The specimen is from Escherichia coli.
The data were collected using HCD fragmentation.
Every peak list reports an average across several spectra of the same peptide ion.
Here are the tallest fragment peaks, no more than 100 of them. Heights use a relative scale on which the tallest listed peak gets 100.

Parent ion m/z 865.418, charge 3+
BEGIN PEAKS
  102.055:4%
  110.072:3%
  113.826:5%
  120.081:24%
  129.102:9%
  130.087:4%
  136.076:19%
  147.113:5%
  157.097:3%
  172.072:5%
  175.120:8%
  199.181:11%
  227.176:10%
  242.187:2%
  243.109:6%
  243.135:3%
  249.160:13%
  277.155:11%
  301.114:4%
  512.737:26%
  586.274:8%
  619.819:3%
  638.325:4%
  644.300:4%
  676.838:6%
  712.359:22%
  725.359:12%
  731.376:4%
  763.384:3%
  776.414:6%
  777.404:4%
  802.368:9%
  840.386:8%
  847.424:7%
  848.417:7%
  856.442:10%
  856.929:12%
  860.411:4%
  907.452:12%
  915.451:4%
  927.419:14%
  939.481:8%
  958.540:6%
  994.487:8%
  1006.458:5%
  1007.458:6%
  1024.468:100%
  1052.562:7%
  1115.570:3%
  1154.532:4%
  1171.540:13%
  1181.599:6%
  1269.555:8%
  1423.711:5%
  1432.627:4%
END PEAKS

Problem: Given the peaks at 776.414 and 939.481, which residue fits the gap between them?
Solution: A gap of 163.067 fits tyrosine (Y), residue mass 163.063.

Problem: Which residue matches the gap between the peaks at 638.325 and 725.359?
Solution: gap=87.034; residue=serine (S); residue mass=87.032

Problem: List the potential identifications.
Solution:
1. LYLKEEYLEGNAFPSDSSTQFR - firm

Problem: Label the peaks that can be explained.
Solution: 102.055 E immonium | 120.081 F immonium | 136.076 Y immonium | 172.072 int GN | 175.120 y1 | 242.187 int LK | 243.109 int GNA | 243.135 int LE | 249.160 a2 | 277.155 b2 | 301.114 int EGN | 512.737 y9^2 | 586.274 y10^2 | 619.819 b10^2 | 638.325 y5 | 676.838 b11^2 | 712.359 b12^2 | 725.359 y6 | 776.414 b6 | 777.404 b6+i | 840.386 y7 | 927.419 y8 | 939.481 b7 | 1006.458 y9-H2O | 1007.458 y9-H2O+i | 1024.468 y9 | 1052.562 b8 | 1171.540 y10 | 1181.599 b9 | 1423.711 b12

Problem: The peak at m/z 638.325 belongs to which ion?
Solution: m/z 638.325 is identified as y5, representing the last 5 residues (STQFR), charge 1+.